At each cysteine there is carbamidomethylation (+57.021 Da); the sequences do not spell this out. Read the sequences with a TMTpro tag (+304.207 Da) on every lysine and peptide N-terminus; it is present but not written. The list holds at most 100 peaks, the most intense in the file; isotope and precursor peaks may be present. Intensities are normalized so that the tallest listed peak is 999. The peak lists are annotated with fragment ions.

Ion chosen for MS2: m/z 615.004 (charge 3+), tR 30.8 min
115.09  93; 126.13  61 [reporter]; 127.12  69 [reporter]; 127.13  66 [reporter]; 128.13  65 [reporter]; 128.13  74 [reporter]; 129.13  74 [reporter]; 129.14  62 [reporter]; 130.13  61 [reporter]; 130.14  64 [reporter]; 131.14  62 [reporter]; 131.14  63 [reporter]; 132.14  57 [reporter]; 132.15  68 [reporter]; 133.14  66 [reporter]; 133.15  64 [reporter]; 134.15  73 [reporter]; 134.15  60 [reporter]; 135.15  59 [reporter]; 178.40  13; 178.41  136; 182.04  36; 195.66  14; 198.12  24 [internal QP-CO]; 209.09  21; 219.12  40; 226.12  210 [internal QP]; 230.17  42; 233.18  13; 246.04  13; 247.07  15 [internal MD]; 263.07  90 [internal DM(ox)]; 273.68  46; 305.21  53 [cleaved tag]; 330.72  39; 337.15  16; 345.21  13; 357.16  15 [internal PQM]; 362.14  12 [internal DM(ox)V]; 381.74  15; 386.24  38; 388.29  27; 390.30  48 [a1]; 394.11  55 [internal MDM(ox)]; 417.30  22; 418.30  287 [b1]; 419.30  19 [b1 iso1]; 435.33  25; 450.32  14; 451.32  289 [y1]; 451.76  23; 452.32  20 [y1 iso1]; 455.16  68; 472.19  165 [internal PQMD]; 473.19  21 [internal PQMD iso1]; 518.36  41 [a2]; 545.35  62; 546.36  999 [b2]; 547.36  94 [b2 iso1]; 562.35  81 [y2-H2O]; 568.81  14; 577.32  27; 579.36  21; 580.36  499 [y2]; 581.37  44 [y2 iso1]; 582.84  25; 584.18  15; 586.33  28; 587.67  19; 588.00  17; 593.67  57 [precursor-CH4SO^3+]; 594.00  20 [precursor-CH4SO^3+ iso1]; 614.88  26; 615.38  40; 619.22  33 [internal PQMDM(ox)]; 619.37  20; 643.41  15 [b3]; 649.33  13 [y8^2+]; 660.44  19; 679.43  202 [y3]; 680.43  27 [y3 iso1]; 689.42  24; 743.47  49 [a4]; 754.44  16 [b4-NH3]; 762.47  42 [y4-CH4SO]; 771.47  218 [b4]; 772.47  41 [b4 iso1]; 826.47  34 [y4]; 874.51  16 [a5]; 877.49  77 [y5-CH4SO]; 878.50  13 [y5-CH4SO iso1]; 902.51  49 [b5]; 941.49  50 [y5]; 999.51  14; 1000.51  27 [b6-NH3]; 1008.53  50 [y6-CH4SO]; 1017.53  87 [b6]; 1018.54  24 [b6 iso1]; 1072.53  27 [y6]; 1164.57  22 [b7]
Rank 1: IQPQMDM(ox)VEK - confident
PTMs: oxidation on M7
Formula: C67[13C]14H137N15[15N]4O24S2
Explained intensity: 83%
Backbone bonds with an ion: 9 of 9
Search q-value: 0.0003
Organism: Homo sapiens
Measured neutral mass: 1841.990 Da

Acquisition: The sample analysed here came from Homo sapiens. Sample conditions: strain: HCT116; material: cell lysate; extract: soluble fraction after 48-58 °C heat gradient; multiplexed treatments: water control, O-acetyl-ADP-ribose, ADP-ribose, nicotinamide, NAD, AMP (1 mM each). Proteolytic enzyme: trypsin. Acquired on Orbitrap Fusion Lumos with HCD.